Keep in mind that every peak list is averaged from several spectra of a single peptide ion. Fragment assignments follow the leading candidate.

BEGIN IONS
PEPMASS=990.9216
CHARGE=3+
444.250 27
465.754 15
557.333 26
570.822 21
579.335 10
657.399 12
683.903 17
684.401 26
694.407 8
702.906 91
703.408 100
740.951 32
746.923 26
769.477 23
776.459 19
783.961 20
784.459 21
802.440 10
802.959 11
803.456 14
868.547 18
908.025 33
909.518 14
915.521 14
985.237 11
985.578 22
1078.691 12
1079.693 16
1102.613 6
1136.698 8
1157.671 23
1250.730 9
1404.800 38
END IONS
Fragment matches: 444.25 = y4, 557.33 = y5 +L, 769.48 = y7 +LV, 868.55 = y8 +V, 1078.69 = y10 +PI, 1250.73 = y12 +DG, 1404.80 = y14 +PG, 702.91 = y14^2, 802.96 = y16^2 +LS, 908.03 = y18^2 +PI, 915.52 = y27^3, 683.90 = b13^2, 783.96 = b15^2 +LS, 985.24 = p-17^3, 684.40 = b13^2 M+1, 703.41 = y14^2 M+1, 784.46 = b15^2 M+1, 803.46 = y16^2 M+1, 985.58 = p-17^3 M+1
Matches:
1) LLPAIVHVNAQPILSPGDGPIVLVLAPTR - 90%
PTMs: none; Elemental formula: C138H232N36O36; Calculated monoisotopic mass: 2969.7430 Da

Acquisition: The specimen is from Zea mays. Fragmentation technique: CID.